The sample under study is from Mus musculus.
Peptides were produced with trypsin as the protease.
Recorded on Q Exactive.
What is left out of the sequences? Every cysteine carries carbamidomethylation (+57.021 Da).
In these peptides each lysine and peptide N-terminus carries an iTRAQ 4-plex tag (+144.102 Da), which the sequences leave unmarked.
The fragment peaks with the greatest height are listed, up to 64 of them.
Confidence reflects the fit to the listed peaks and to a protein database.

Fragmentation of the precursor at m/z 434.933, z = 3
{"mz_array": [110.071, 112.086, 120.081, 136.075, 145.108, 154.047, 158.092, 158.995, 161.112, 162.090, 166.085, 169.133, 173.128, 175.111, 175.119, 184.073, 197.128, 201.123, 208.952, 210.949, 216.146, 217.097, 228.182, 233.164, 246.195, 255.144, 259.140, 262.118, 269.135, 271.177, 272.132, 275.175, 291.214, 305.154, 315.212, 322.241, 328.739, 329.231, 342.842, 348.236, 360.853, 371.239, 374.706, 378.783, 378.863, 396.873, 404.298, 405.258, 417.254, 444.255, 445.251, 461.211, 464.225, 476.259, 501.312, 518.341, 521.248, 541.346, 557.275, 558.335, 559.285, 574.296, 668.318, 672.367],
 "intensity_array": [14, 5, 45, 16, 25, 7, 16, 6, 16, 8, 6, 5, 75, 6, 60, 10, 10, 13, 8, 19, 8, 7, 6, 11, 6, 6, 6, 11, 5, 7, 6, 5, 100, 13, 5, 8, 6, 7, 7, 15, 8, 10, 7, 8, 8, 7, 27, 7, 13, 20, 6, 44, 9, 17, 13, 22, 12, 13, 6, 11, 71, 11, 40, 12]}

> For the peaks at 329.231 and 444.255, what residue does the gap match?
Between the peaks lies a gap of 115.024, matching aspartate (D), for which the residue mass is 115.027.

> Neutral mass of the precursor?
First m/z − 1.00728, then × 3: 1301.777 Da.

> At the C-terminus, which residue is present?
That is lysine (K).

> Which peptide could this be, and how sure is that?
ALDDILNLK
Probability: 0.99

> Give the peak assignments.
y1+ = 291.214; b4+ = 559.285; y2+ = 404.298; tag ion = 145.108; y3+ = 518.341; b3+ = 444.255; y3-NH3+ = 501.312; b5+ = 672.367; b1+ = 216.146; b2+ = 329.231

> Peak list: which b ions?
b1, b2, b3, b4 and b5.

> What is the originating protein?
Inhibitor of nuclear factor kappa-B kinase subunit beta (Ikbkb, O88351), residues 302 to 310.